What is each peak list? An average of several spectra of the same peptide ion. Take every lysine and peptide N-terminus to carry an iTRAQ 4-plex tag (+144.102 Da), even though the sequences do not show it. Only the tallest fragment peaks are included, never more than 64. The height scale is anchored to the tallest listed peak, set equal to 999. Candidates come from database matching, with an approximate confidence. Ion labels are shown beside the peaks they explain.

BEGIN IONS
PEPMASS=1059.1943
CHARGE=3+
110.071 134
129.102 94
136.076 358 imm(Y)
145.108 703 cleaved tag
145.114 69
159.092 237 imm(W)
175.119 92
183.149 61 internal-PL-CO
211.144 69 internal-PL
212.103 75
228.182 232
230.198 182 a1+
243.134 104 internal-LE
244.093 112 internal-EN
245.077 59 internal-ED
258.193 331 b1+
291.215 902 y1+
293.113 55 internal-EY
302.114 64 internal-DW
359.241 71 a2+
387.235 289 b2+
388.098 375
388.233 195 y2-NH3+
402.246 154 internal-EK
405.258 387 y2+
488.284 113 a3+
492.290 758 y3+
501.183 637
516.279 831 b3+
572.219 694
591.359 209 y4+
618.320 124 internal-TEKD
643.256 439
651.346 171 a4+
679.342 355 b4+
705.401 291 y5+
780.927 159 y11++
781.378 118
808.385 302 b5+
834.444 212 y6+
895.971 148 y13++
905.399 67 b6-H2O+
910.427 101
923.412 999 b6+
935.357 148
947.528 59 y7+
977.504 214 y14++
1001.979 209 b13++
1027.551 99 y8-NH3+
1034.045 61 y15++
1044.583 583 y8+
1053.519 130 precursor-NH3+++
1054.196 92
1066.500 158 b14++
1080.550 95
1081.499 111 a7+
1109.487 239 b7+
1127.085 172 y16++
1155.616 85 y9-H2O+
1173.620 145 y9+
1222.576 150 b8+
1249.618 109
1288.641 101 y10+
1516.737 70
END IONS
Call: LEEYEDWLYTEKDEPLENVSNK (99%)
Molecular formula: C134[13C]9H215N30[15N]3O48
Matched intensity: 76%
Bonds covered: 20 of 21

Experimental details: Organism of origin: Plasmodium falciparum. Fragmentation used: HCD.